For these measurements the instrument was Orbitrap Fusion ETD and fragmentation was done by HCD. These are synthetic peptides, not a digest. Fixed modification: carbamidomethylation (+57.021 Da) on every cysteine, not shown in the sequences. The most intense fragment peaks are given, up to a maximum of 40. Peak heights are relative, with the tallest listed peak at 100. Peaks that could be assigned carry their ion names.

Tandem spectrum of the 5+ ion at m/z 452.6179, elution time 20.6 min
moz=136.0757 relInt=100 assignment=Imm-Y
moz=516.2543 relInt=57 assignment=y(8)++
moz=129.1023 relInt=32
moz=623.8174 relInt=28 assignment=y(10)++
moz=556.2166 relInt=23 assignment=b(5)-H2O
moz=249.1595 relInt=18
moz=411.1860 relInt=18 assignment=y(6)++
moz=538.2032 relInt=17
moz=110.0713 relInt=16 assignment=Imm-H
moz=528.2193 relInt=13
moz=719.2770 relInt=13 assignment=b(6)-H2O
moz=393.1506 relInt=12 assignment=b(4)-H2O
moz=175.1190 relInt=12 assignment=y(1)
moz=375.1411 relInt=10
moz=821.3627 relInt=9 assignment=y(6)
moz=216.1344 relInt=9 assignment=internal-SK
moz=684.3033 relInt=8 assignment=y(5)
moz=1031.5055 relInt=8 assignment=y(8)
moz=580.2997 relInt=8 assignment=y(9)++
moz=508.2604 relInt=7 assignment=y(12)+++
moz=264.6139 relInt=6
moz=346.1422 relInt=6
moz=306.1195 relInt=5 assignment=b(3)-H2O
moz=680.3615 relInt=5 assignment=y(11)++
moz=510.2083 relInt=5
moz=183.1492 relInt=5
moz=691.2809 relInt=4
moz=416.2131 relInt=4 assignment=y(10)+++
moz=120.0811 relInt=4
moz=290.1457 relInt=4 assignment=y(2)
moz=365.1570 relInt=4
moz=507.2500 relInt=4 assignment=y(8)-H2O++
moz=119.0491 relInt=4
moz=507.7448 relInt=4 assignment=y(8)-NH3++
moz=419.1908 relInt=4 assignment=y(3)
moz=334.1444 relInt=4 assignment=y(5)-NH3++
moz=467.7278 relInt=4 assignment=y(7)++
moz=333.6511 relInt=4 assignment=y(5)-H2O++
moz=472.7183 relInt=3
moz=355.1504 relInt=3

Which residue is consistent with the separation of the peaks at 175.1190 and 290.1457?
The gap comes to 115.0267. The residue that fits is aspartate (D), residue mass 115.0269.

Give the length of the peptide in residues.
Length: 18 residues.

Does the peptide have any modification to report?
No reportable modification.

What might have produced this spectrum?
EGHSYYYISKPIHQHEDR
Probability correct: 99%

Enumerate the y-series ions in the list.
y1, y2, y3, y5, y6, y7, y8, y9, y10, y11 and y12.